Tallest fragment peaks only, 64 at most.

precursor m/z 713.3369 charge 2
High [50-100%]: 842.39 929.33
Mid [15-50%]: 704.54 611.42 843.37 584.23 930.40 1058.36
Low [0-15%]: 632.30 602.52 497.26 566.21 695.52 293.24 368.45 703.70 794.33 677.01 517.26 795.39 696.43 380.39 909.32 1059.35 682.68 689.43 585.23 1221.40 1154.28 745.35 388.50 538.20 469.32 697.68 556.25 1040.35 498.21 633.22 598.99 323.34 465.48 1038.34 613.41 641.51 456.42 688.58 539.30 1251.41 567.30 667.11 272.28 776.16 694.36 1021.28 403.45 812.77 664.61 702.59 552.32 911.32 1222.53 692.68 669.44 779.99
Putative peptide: GFYESPIDENVR [99%]
Monoisotopic mass: 1424.6572 Da
Mass error: +1.4 ppm
Share of listed intensity explained: 72%
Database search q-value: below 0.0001
Observed mass: 1424.659 Da
Stretches of unproven order: G1-F2, N10-R12
Peak labels:
  517.26 y4
  632.30 y5
  745.35 y6
  842.39 y7
  929.33 y8
  1058.36 y9
  611.42 y10^2
  497.26 b4
  584.23 b5
  794.33 b7
  909.32 b8
  1038.34 b9
  602.52 y10-H2O^2
  566.21 b5-H2O
  556.25 a5
  704.54 precursor-H2O^2
  498.21 b4 iso1
  567.30 b5-H2O iso1
  585.23 b5 iso1
  633.22 y5 iso1
  843.37 y7 iso1
  930.40 y8 iso1
  1059.35 y9 iso1

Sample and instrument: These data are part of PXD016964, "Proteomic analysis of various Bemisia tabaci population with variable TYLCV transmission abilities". Sample: Bemisia tabaci. Sample conditions: material: whole adult insects; medium: cotton seedlings. Proteolysis was carried out with trypsin. Mass spectrometer used: LTQ Orbitrap Velos. MS2 resolution: low (0.5 m/z tolerance).